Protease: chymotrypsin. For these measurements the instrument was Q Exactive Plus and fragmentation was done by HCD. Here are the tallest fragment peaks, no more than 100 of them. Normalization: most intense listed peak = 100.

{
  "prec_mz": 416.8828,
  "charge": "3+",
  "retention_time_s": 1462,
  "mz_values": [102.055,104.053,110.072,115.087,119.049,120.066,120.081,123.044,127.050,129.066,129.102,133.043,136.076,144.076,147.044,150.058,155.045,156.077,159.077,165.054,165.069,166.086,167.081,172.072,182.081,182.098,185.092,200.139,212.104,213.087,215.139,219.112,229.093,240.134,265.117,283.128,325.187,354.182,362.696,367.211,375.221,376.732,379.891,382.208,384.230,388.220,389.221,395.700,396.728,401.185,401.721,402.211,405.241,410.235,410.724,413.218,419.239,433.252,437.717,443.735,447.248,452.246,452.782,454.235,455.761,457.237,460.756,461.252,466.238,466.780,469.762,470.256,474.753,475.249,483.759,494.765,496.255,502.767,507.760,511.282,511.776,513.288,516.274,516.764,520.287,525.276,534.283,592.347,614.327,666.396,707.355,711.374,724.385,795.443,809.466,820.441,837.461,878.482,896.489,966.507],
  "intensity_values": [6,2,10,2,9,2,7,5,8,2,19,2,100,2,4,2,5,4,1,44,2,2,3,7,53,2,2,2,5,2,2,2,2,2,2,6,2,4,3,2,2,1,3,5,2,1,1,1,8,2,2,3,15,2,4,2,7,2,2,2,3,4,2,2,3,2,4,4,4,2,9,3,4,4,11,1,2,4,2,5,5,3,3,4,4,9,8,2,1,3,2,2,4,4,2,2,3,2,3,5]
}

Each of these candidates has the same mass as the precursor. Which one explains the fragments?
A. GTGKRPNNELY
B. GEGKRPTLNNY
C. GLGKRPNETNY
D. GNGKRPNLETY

The answer is D, GNGKRPNLETY. Compare the matched b and y ions: 4 for A, 2 for B, 2 for C and 12 for D.

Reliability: high
Marked peaks:
immonium E 102.055
immonium Y 136.076
a(2) 144.076
b(2)-NH3 155.045
b(2) 172.072
y(1) 182.081
int PN 212.104
b(3) 229.093
y(2)-H2O 265.117
y(2) 283.128
int PNL 325.187
b(7)-NH3²⁺ 354.182
b(7)²⁺ 362.696
b(8)-H2O²⁺ 410.235
b(8)-NH3²⁺ 410.724
b(8)²⁺ 419.239
b(9)-H2O²⁺ 474.753
b(9)-NH3²⁺ 475.249
b(9)²⁺ 483.759
b(5) 513.288
b(10)-H2O²⁺ 525.276
b(10)²⁺ 534.283
b(7)-NH3 707.355
b(7) 724.385
b(8)-NH3 820.441
b(8) 837.461
b(9) 966.507